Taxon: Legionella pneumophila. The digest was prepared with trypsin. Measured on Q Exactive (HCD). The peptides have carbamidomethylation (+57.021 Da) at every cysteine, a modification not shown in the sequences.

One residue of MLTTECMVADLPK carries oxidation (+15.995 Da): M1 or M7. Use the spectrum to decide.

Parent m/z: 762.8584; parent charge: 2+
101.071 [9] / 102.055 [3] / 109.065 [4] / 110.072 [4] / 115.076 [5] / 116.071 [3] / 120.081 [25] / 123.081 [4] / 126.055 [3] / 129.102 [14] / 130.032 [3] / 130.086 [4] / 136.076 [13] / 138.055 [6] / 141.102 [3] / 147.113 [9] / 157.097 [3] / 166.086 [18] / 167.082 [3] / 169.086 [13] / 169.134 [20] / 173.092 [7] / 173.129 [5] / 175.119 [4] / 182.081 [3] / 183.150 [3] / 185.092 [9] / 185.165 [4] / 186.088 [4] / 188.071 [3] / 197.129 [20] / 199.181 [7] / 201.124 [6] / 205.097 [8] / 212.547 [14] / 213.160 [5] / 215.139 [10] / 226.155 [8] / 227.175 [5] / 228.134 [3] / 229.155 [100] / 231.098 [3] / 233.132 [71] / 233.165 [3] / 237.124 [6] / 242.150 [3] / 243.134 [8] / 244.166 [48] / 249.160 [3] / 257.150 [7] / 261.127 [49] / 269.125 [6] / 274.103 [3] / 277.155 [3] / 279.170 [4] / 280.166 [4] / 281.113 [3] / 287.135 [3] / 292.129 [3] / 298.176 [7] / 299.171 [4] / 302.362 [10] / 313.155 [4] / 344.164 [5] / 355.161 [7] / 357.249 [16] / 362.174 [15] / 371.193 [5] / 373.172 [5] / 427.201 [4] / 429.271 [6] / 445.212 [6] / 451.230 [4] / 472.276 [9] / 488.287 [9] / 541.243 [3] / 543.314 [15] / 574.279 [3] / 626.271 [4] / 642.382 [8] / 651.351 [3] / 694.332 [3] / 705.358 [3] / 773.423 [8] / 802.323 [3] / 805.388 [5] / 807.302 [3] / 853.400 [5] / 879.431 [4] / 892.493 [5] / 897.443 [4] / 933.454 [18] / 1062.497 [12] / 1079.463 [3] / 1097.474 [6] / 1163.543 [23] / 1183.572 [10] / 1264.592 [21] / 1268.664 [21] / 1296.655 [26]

Looking at b2 at 261.127, y10 at 1163.543 and y11 at 1264.592, the match is with M1, not with M7. M1 is the modified position, so the peptide reads M(ox)LTTECMVADLPK.

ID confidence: very strong
Labelled peaks: imm(E) (102.055), y1-H2O (129.102), y1-NH3 (130.086), y1 (147.113), b2-CH4SO (197.129), y2-H2O (226.155), a2 (233.132), y2 (244.166), b2 (261.127), b3-CH4SO (298.176), b3-H2O (344.164), y3 (357.249), b3 (362.174), b4-H2O (445.212), y4 (472.276), y5 (543.314), y6 (642.382), y7 (773.423), y8 (933.454), y9 (1062.497), y10 (1163.543), y11 (1264.592)